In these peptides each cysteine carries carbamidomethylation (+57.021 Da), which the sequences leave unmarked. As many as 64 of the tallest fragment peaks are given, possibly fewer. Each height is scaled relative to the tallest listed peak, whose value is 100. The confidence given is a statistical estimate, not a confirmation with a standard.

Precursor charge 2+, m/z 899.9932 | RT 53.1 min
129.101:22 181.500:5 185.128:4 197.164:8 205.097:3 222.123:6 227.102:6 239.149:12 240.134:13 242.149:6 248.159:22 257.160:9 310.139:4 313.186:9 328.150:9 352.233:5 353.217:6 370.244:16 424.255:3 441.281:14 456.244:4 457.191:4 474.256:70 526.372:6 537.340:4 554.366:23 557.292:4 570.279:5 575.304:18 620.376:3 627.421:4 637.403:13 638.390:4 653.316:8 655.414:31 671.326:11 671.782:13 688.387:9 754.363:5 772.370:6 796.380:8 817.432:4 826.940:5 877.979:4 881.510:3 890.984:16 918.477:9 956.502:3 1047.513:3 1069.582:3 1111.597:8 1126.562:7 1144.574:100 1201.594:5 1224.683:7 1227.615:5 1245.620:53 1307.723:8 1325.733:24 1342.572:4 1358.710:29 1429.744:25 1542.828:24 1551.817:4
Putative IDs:
1. KQLALTPETELTPETK, probability 99%
Modified residues: none | Theoretical neutral mass: 1797.9724 Da | Bonds covered: 13 of 15 | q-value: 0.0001 | Source protein: Acyl carrier protein (KIW84_071016, A0A9D4ZVC3) | Position in protein: 72-87 | Observed mass: 1797.972 Da
Annotated peaks:
* 248.159 = y2
* 474.256 = y4
* 575.304 = y5
* 688.387 = y6
* 817.432 = y7
* 918.477 = y8
* 1047.513 = y9
* 1144.574 = y10
* 1245.620 = y11
* 1358.710 = y12
* 1429.744 = y13
* 1542.828 = y14
* 257.160 = b2
* 370.244 = b3
* 441.281 = b4
* 554.366 = b5
* 655.414 = b6
* 881.510 = b8
* 1111.597 = b10
* 1224.683 = b11
* 1325.733 = b12
* 1551.817 = b14
* 826.940 = b15++
* 129.101 = y1-H2O
* 456.244 = y4-H2O
* 557.292 = y5-H2O
* 1126.562 = y10-H2O
* 1227.615 = y11-H2O
* 239.149 = b2-H2O
* 240.134 = b2-NH3
* 352.233 = b3-H2O
* 353.217 = b3-NH3
* 424.255 = b4-NH3
* 537.340 = b5-NH3
* 637.403 = b6-H2O
* 638.390 = b6-NH3
* 1307.723 = b12-H2O
* 526.372 = a5
* 627.421 = a6
* 890.984 = precursor-H2O++
* 185.128 = internal-LA
* 227.102 = internal-PE
* 242.149 = internal-QL
* 310.139 = internal-TPE-H2O
* 313.186 = internal-QLA
* 328.150 = internal-TPE
* 457.191 = internal-PETE
* 570.279 = internal-PETEL
* 671.326 = internal-PETELT

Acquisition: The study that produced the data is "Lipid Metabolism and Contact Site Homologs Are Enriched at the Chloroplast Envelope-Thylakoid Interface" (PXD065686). Sample species: Lathyrus oleraceus. The sample: material: chloroplast membrane fraction; extract: sucrose gradient membrane fraction, in-gel tryptic digest. Proteins were cut into peptides with trypsin. MS instrument: Orbitrap Eclipse.